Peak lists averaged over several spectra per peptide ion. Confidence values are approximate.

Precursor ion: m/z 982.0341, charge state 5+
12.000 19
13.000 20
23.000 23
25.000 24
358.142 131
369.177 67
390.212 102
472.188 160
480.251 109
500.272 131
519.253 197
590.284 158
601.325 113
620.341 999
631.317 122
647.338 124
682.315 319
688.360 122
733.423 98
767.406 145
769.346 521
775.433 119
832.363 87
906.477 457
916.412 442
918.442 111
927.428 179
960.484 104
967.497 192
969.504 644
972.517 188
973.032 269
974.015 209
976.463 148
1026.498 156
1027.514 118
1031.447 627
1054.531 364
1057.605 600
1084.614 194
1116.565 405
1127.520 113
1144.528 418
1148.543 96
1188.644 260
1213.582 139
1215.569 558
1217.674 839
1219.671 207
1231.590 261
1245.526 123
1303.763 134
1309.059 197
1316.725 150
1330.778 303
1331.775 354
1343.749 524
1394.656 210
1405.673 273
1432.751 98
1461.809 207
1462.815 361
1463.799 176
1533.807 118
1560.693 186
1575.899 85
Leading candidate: FQTTEYPTYKHDTSDYGFSYGAGLQFN[Deamidated]PMEN[Deamidated]VALDFSYEQSR - 0.60 or none of these - 0.40
Fragment annotation:
y(8) 1031.447
y(10) 1215.569
y(6) 769.346
y(7) 916.412
y(9) 1144.528
y(5) 682.315
y(4) 519.253
b(23)^2+ 1309.059
b(27)^2+ 1560.693
internal PME 358.142
y(9)-17 1127.520
y(3) 390.212

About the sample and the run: Material from Escherichia coli was analysed. Fragmentation was carried out by HCD.